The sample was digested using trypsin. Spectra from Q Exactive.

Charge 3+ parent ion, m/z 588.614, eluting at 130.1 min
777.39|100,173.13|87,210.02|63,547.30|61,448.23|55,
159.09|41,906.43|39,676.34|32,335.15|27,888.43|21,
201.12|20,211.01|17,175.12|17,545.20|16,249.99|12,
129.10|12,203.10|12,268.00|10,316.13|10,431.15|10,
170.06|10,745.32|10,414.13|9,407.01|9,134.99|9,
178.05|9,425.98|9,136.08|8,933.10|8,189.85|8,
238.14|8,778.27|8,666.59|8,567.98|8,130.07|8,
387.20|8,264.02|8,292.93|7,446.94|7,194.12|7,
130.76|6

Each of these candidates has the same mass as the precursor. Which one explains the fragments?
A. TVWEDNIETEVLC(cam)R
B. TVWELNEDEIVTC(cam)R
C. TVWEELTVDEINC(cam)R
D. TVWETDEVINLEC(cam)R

A, sequence TVWEDNIETEVLC(cam)R. Match counts for b and y ions: 10 for A, 5 for B, 4 for C and 4 for D.

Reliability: 0.99
Marked peaks: 777.39 [y6]; 173.13 [a2]; 547.30 [y4]; 448.23 [y3]; 159.09 [W immonium]; 906.43 [y7]; 676.34 [y5]; 335.15 [y2]; 888.43 [y7-H2O]; 201.12 [b2]; 175.12 [y1]; 545.20 [internal WEDN]; 316.13 [internal WE]; 431.15 [internal WED]; 745.32 [b6]; 387.20 [b3]